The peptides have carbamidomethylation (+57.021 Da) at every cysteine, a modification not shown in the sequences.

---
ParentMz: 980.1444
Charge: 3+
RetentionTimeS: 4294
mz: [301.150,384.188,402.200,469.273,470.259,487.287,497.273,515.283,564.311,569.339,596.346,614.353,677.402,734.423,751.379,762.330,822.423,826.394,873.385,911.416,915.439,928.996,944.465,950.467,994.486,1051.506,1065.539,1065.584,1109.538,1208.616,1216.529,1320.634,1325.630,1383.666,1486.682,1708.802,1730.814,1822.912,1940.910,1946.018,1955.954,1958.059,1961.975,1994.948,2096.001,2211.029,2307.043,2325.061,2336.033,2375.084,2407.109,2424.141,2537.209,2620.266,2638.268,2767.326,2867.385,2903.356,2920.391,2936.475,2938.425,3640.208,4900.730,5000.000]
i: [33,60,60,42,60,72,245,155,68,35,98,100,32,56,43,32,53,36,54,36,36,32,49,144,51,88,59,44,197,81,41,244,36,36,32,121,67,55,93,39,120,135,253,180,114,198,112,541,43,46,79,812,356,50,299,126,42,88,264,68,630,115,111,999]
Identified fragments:
b4	301.150
y4	564.311
y5	677.402
y6	734.423
b18^2+	915.439
b20^2+	994.486
y10	1109.538
y11	1208.616
y26^2+	1383.666
b17	1730.814
y16	1822.912
b24	2375.084
y24-H2O	2620.266
y24	2638.268
y27	2867.385
precursor	2938.425
Ranked matches:
1) ATGASIVNDTADLKEEDVGTGCGLFEIR - highly likely
Modified residues: only the fixed ones
Precursor error: +3.0 ppm
Intensity explained: 20%
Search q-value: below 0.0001
Neutral mass: 2937.411 Da
Order not fixed by the main ion series: G3-A4, S5-D12, L13-D17, G19-T20, G21-C22, F25-R28

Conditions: Sample organism: Adineta vaga. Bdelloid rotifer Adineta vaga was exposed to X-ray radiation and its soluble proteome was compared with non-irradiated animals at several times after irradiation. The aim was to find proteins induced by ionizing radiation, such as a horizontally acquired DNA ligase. Experimental condition: material: whole animal soluble protein extract. The peptides result from digestion with trypsin. The instrument used was timsTOF Pro.